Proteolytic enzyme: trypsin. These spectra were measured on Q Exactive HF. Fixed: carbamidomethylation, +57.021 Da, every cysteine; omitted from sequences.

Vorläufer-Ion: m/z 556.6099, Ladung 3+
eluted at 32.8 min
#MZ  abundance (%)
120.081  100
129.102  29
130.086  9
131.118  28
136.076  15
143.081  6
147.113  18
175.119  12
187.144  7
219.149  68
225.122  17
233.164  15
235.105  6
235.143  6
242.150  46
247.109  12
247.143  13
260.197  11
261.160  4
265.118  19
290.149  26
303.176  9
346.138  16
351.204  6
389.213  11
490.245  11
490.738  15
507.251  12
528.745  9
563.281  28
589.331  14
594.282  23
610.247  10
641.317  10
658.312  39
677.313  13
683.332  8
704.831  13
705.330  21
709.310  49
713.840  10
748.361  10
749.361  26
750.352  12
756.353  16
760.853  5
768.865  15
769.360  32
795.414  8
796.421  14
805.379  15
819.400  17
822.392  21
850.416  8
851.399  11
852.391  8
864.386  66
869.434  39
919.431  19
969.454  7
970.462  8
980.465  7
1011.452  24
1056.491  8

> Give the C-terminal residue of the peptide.
Arginine, R.

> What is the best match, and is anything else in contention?
IQQELHNFPEEQR, 99%

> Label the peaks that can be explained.
120.081 immonium F, 242.150 b2, 658.312 y5, 769.360 y12-NH3(2+), 705.330 y11-NH3(2+), 919.431 y7, 225.122 b2-NH3, 805.379 y6, 768.865 y12-H2O(2+), 704.831 y11-H2O(2+), 175.119 y1, 713.840 y11(2+), 303.176 y2, 528.745 y8(2+), 683.332 b11(2+), 1056.491 y8
Likely also present: VFDCSLNQK [z=2] - 147.113 y1, 247.143 b2, 389.213 y3, 589.331 y5, 749.361 y6, 864.386 y7, 1011.452 y8